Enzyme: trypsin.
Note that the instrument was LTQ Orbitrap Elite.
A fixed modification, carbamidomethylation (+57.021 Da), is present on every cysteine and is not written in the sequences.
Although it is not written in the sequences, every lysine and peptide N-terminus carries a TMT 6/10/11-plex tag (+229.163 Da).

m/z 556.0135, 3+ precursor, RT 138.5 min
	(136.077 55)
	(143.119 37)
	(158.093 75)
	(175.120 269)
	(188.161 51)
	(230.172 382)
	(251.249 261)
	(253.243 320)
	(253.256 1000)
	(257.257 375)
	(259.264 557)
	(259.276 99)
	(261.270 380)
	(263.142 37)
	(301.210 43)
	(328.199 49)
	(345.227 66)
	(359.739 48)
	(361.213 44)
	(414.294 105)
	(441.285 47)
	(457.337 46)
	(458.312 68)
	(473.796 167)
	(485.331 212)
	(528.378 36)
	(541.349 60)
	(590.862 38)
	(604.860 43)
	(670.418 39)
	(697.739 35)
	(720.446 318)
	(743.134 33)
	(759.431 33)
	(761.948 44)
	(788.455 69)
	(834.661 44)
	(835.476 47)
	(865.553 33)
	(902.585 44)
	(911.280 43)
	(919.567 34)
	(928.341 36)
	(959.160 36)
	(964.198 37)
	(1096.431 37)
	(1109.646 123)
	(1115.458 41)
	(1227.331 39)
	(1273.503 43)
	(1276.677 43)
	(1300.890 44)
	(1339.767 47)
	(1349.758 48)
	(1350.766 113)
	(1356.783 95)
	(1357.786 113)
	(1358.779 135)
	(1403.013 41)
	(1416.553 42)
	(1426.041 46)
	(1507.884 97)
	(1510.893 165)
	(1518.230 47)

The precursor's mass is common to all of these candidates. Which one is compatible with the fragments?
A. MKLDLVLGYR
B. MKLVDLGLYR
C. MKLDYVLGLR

Candidate C: MKLDYVLGLR.

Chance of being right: 99%
Fragment annotation:
175.120	y_1 +R
345.227	y_3 +GL
458.312	y_4 +L
720.446	y_6 +YV
835.476	y_7 +D
361.213	b_1 +M
359.739	b_2²⁺ +K
473.796	b_4²⁺ +LD
1109.646	b_5 +Y
604.860	b_6²⁺ +V
158.093	y_1-NH3
328.199	y_3-NH3
441.285	y_4-NH3
136.077	imm Y
230.172	tag ion